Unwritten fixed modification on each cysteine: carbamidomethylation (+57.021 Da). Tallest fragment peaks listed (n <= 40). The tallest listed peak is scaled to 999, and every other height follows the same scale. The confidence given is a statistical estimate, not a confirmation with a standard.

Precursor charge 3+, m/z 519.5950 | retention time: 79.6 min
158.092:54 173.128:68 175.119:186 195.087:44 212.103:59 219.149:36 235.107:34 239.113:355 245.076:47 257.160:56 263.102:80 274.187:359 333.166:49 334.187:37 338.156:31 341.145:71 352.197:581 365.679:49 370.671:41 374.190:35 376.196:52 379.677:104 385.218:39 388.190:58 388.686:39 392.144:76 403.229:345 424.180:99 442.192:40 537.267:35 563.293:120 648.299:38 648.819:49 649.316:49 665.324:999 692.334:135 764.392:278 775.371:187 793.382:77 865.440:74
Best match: THLPNETVFDEVR
Match confidence: 99%
Mods: none | Formula: C68H105N19O23 | Bonds covered: 9 of 12 | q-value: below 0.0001 | Protein: Glutamine-dependent NAD(+) synthetase (nadE, Q5LWB6) | Residues the ladder does not order: T1-H2, P4-N5, F9-D10
Labelled peaks: 665.324 y5, 352.197 b3, 274.187 y2, 239.113 b2, 403.229 y3, 764.392 y6, 775.371 b7-H2O, 175.119 y1, 692.334 b6, 563.293 b5, 263.102 int. FD, 793.382 b7, 392.144 int. FDE, 865.440 y7, 341.145 int. PNE, 212.103 int. PN, 388.190 b7-H2O++, 257.160 y2-NH3, 158.092 y1-NH3, 333.166 y5++, 245.076 int. DE, 442.192 int. PNET, 388.686 b7-NH3++, 385.218 y3-H2O, 648.299 y5-NH3, 334.187 b3-H2O, 374.190 y6-NH3++, 235.107 int. FD-CO, 338.156 b6-NH3++

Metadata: The study's record names Alteromonas macleodii and Ruegeria pomeroyi DSS-3. The sample: strain: DSS-3; material: cells; medium: acetate. Digestion: trypsin. The instrument in this experiment was Orbitrap Fusion.